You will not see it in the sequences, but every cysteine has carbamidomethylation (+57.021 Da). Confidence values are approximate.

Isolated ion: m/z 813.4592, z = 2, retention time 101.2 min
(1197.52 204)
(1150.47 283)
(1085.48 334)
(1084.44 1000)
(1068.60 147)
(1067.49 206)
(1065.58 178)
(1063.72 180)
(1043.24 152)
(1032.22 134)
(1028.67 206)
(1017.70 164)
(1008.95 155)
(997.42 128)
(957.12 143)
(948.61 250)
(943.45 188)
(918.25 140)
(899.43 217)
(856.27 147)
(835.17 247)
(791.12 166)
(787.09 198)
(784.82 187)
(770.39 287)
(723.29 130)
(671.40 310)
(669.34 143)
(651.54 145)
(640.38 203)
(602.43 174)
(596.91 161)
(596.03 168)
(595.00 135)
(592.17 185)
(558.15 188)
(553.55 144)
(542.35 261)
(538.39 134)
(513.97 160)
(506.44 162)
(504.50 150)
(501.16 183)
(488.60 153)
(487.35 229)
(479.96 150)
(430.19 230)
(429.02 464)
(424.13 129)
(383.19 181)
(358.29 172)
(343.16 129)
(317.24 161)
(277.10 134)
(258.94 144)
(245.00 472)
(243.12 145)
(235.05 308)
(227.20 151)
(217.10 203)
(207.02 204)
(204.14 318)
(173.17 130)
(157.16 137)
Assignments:
| m/z | ion |
|---|---|
| 157.16 | a2+ |
| 204.14 | y2+ |
| 317.24 | y3+ |
| 429.02 | b4+ |
| 487.35 | y5+ |
| 542.35 | b5+ |
| 558.15 | y6+ |
| 671.40 | y7+ |
| 770.39 | y8+ |
| 856.27 | b8+ |
| 899.43 | y9+ |
| 1067.49 | y11-NH3+ |
| 1084.44 | y11+ |
| 1085.48 | y11+ M+1 |
| 1197.52 | y12+ |
Ranking:
1. LADELGQEVIAGLIGK | confident
Mods: none | Elemental formula: C72H124N18O24 | Precursor error: +0.2 ppm | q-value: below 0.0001 | Source protein: Electron transfer flavoprotein FAD-binding domain protein (etfA, D6GPW9) | Location: 24-39 | Taxon: Filifactor alocis | Measured neutral mass: 1624.904 Da

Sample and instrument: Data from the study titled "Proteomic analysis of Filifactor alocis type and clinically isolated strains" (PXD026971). Sample: Filifactor alocis. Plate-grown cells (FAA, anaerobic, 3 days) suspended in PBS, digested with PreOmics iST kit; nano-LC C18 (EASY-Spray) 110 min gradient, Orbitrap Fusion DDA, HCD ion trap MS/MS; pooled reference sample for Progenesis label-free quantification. Sample details: material: cells; medium: fastidious anaerobe agar; time: 3 days; extract: tryptic digest (PreOmics iST). Peptides were produced with trypsin as the protease. MS instrument: Orbitrap Fusion | fragmentation: HCD. Fragment masses are of low resolution, good to about 0.5 m/z.